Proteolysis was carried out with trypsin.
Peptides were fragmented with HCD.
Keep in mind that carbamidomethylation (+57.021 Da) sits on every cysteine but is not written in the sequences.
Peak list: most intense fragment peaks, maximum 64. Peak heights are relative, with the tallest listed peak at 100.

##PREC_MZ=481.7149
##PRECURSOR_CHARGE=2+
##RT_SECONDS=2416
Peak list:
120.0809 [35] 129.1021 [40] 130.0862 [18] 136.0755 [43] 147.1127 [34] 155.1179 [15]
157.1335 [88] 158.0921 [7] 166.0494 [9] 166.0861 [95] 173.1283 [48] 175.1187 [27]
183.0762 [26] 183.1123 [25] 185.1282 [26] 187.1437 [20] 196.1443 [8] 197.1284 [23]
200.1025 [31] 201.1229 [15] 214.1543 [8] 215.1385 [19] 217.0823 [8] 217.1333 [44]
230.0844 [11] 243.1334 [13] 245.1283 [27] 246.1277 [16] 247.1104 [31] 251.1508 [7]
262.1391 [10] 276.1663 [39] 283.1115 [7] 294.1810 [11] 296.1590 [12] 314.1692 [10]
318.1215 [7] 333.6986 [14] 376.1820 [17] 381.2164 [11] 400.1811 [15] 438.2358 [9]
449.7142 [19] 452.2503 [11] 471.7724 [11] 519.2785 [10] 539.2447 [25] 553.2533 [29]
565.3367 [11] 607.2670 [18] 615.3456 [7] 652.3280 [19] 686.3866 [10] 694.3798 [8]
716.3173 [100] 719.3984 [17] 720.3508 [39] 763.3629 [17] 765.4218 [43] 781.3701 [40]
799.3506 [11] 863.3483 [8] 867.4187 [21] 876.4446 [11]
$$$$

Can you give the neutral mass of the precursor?
961.415 Da. Working: subtract the proton mass 1.00728 from the m/z, then multiply by 2.

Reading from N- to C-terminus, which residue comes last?
Arginine, written R.

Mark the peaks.
y1 at 175.12; y4 at 553.25; y5 at 716.32; y6 at 863.35; b2 at 247.11; y1-NH3 at 158.09; y2-NH3 at 318.12; y6-CH4SO at 799.35; b2-CH4SO at 183.11; precursor-CH4SO^2 at 449.71; F immonium at 120.08; Y immonium at 136.08

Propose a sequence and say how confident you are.
  VM(+15.99)YAFCR (0.99)